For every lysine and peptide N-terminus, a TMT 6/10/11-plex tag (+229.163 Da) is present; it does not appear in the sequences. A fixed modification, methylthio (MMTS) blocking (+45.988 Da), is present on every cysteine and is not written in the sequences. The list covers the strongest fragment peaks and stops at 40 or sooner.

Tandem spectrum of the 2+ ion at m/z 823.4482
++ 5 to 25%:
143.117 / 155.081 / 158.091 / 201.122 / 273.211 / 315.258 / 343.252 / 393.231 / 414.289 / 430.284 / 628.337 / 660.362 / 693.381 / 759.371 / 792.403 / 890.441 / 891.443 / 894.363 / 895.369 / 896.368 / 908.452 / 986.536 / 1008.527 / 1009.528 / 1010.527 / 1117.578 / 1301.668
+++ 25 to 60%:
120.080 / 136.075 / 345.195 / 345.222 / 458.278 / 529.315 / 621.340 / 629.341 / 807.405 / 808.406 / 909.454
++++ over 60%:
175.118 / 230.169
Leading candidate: IAN(+0.98)LQTDLSDGLR (prob. 0.99)
Monoisotopic mass: 1644.8886 Da; Precursor mass error: -4.1 ppm; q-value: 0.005; Neutral mass: 1644.882 Da; Order not shown by the fragments: L4-D7, L8-D10, G11-L12
Assignments: y1-NH3+ = 158.091, y1+ = 175.118, cleaved tag = 230.169, a1+ = 315.258, b1+ = 343.252, y3+ = 345.222, b2+ = 414.289, b3+ = 529.315, y6+ = 660.362, b7+ = 986.536, y10+ = 1117.578, b10+ = 1301.668

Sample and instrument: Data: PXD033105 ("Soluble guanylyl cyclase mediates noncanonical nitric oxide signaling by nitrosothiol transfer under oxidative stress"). Species in the dataset: Mus musculus and Rattus norvegicus. Proteins were proteolysed with trypsin. MS instrument: Q Exactive HF.